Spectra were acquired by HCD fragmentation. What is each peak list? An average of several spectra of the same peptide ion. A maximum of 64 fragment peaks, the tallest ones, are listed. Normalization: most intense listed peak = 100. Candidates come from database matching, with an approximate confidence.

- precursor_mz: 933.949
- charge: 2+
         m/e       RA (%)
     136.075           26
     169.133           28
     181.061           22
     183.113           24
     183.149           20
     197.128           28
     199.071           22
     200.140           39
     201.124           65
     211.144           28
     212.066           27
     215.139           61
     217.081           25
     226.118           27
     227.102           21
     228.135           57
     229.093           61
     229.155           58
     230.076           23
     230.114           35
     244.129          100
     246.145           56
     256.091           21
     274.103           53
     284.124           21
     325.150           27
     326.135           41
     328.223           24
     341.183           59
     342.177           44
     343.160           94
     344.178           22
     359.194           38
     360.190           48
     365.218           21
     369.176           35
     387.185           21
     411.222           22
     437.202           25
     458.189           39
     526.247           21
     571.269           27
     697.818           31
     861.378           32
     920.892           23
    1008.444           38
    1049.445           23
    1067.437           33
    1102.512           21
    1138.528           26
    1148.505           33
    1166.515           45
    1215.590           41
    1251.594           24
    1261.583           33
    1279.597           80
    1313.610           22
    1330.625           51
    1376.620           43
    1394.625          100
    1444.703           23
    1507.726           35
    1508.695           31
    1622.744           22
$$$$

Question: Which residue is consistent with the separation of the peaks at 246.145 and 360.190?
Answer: The distance between the peaks is 114.045, which fits the residue mass of asparagine (N), 114.043.

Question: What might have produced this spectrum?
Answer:
  ESGLFDM[+15.9949]RDVLDLNNL: 99%

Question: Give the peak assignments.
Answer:
- 199.071: b2-H2O
- 217.081: b2
- 228.135: y2-H2O
- 246.145: y2
- 256.091: b3-H2O
- 274.103: b3
- 342.177: y3-H2O
- 343.160: y3-NH3
- 359.194: a4
- 360.190: y3
- 369.176: b4-H2O
- 387.185: b4
- 571.269: y5-NH3
- 697.818: b12++
- 1049.445: b9-H2O
- 1067.437: b9
- 1102.512: b10-CH4SO
- 1138.528: a10
- 1148.505: b10-H2O
- 1166.515: b10
- 1215.590: b11-CH4SO
- 1251.594: a11
- 1261.583: b11-H2O
- 1279.597: b11
- 1330.625: b12-CH4SO
- 1376.620: b12-H2O
- 1394.625: b12
- 1507.726: b13

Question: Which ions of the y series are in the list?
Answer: y2 and y3.